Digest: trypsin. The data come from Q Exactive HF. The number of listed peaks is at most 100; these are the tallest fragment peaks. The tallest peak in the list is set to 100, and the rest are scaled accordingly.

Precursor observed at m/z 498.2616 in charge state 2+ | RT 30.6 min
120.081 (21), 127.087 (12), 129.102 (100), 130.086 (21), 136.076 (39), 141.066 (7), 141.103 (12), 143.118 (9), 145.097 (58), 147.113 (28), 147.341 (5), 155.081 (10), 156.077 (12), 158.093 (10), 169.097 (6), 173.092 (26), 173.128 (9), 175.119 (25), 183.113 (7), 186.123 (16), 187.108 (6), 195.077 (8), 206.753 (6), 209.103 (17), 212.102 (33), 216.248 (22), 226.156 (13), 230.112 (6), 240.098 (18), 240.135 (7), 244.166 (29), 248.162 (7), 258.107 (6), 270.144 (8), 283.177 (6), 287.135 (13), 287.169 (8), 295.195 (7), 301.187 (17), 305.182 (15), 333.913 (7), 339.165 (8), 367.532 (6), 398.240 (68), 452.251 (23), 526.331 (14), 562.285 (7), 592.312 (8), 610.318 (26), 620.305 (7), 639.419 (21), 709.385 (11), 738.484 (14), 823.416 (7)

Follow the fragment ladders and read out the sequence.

Neutral mass 994.509 Da (precursor m/z 498.2616, 2+).

The y series is read from the C-terminus and starts from water plus a proton (19.018):
y1 147.113: +128.095 = K
y2 248.162: +101.049 = T
y3 305.182: +57.020 = G
y4 452.251: +147.069 = F
y6 610.318: +158.067 = a gap consistent with A + S, or G + T
y7 709.385: +99.067 = V
MH+ - last y ion: 286.13 = unidentified residues

Start at 1.007 (a proton) and follow the b series from the N-terminus:
b2 173.092: +172.085 = a gap consistent with A + T
b3 287.135: +114.043 = N

These steps get as far as (172.085 Da)NV(158.067 Da)FGTK, leaving the gaps open.

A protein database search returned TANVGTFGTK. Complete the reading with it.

172.085 = TA (calculated 172.085)
158.067 = GT (calculated 158.069)
Whole peptide: calculated 994.508 Da, measured 994.509.

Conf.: very high
Peak labels: 129.102 y1-H2O, 145.097 a2, 147.113 y1, 610.318 y6, 173.092 b2, 452.251 y4, 130.086 y1-NH3, 120.081 Imm-F, 305.182 y3, 287.135 b3, 709.385 y7, 155.081 b2-H2O, 592.312 y6-H2O, 287.169 y3-H2O, 248.162 y2